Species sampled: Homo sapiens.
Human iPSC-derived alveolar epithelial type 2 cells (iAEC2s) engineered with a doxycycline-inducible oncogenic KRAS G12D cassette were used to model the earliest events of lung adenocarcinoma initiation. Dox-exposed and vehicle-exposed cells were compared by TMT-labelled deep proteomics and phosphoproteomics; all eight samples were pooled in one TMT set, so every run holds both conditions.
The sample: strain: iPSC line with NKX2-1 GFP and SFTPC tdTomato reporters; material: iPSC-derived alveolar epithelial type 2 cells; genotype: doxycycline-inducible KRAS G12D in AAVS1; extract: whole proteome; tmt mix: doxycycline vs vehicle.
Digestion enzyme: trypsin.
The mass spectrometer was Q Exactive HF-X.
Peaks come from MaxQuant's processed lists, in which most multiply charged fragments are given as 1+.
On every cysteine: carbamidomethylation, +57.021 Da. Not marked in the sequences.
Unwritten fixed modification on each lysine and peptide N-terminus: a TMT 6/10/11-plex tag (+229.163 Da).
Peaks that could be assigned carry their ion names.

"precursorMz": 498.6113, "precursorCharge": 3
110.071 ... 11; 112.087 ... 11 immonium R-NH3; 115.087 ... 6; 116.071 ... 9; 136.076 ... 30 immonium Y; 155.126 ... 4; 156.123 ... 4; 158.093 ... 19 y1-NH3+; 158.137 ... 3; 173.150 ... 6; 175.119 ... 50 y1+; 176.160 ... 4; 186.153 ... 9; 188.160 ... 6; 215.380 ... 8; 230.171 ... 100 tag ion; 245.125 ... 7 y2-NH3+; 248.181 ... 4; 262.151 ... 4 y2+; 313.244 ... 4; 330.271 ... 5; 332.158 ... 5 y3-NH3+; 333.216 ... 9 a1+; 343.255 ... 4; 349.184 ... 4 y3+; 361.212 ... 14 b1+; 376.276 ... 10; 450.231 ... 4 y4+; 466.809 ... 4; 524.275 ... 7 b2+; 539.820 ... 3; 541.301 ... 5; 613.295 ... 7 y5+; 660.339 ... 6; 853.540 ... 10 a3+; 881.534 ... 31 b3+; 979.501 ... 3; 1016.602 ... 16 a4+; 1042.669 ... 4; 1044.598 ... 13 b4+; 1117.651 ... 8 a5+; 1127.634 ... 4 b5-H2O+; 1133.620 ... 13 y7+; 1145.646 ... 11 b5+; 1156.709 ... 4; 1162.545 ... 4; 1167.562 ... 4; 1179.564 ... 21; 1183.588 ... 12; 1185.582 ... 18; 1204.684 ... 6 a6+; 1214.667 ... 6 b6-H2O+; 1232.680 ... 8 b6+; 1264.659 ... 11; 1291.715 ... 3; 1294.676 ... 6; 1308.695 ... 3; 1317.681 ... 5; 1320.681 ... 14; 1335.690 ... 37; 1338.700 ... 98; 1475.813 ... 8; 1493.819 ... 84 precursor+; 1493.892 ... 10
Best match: MYKYTSSR
Certainty: 99%
Modifications: only the fixed ones; Molecular formula: C61[13C]8H110N14[15N]2O18S; Theoretical neutral mass: 1492.8114 Da; Precursor mass error: +0.5 ppm; Matched intensity: 56%; Bonds covered: 7 of 7; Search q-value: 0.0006; Source protein: ATPase MORC2 (MORC2, Q9Y6X9); Residues: 276-283; Species: Homo sapiens; Observed mass: 1492.812 Da; Order taken from the database: none